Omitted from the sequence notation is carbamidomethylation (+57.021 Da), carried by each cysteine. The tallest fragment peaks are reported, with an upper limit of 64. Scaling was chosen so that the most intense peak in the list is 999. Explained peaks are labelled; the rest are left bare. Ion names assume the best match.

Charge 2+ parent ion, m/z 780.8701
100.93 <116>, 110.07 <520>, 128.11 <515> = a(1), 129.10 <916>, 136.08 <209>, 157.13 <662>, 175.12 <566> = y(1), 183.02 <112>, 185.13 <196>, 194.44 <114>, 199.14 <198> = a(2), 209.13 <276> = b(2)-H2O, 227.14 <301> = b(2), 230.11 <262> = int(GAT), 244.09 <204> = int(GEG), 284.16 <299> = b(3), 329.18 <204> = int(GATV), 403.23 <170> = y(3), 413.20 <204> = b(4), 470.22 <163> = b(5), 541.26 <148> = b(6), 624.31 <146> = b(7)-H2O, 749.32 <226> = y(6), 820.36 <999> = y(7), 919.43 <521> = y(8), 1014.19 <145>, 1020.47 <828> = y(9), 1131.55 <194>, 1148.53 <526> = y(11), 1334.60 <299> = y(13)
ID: [Acetyl]-LAGEGATVAACDLDR [high, 90%]
Mods: acetylation on the N-terminus
Formula: C63H105N19O25S
Precursor mass error: +0.4 ppm
Bond coverage: 10 of 14
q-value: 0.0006
From protein: (3R)-3-hydroxyacyl-CoA dehydrogenase (HSD17B8, Q92506)
Location: 31-45
Species: Homo sapiens
Observed mass: 1559.726 Da
Stretches of unproven order: L1-A2, A10-D12, L13-D14

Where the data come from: Derived from Homo sapiens. Conditions of this sample: run type: fraction series; material: kidney cortex biopsy, pooled; fraction: gel slice 18. Enzyme used for proteolysis: trypsin. Measured on Q Exactive HF.